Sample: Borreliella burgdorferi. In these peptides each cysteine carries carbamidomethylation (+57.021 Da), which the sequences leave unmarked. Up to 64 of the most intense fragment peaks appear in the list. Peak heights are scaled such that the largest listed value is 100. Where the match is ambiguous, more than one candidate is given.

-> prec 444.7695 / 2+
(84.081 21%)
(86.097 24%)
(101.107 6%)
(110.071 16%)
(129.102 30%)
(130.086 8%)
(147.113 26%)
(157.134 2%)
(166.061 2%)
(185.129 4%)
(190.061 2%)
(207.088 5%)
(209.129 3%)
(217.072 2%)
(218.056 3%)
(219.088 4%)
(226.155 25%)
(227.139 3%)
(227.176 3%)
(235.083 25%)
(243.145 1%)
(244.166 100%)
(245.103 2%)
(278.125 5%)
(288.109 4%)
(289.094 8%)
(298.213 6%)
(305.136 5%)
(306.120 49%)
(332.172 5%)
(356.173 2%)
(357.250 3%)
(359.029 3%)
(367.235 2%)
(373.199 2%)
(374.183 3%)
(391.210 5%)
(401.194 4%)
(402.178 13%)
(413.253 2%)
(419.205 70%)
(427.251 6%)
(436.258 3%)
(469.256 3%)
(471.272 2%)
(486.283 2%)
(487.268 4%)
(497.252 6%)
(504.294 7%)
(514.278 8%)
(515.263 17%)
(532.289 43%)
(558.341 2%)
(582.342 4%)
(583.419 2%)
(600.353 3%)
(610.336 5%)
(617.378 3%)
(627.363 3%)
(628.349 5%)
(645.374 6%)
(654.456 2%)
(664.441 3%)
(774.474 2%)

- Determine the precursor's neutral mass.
  887.524 Da, obtained as 2 × (m/z − 1.00728).

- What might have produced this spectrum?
  (ac)-IKTIM(ox)PK
ID confidence: 0.90

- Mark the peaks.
  244.166: y2
129.102: y1-H2O
147.113: y1
226.155: y2-H2O
86.097: imm. L/I
84.081: imm. K-NH3
130.086: y1-NH3
504.294: y4
101.107: imm. K
645.374: b5
391.210: y3
628.349: b5-NH3
487.268: y4-NH3
227.139: y2-NH3
436.258: precursor-NH3(2+)
374.183: y3-NH3
357.250: a3
627.363: b5-H2O
617.378: a5
367.235: b3-H2O
486.283: y4-H2O
373.199: y3-H2O